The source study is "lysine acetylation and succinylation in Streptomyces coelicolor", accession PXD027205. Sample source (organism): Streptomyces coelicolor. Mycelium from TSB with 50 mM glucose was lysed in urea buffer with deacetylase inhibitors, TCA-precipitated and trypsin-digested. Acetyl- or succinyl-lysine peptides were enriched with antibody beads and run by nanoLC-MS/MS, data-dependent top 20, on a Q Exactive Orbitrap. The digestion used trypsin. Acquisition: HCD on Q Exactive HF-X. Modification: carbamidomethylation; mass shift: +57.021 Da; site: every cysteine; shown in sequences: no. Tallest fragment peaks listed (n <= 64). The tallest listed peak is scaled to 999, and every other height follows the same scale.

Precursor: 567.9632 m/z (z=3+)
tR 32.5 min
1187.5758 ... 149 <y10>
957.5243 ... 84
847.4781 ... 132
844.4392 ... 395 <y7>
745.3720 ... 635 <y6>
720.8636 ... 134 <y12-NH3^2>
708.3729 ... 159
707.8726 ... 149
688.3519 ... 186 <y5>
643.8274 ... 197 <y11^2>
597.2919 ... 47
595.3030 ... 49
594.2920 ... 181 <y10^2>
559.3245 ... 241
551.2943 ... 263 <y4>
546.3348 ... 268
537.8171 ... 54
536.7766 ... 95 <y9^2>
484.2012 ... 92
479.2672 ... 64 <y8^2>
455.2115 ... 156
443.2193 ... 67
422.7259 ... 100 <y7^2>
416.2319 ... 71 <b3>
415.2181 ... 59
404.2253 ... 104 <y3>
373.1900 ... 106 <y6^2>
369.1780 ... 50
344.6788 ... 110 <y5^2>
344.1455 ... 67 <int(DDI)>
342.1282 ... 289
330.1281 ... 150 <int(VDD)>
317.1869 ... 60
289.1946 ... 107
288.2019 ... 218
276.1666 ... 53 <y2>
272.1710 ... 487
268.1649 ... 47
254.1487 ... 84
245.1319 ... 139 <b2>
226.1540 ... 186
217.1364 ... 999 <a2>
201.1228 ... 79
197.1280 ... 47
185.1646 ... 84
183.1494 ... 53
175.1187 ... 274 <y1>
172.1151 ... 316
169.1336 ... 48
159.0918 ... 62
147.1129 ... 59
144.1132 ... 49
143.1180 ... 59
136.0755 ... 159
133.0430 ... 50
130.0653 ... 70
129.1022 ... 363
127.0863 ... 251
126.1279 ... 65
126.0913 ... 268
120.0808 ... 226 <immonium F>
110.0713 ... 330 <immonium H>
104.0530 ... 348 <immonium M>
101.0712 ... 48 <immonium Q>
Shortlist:
* MIK[Carbamyl]VDDIVGHFQTR: 90%
Chemical formula: C74H120N22O22S
Calculated mass: 1700.8668 Da
Share of listed intensity explained: 51%
Source protein: CobQ/CobB/MinD/ParA nucleotide binding domain-containing protein (SCO5717, O86637)
Position in protein: 894-907
Species: Streptomyces coelicolor
Observed mass: 1700.868 Da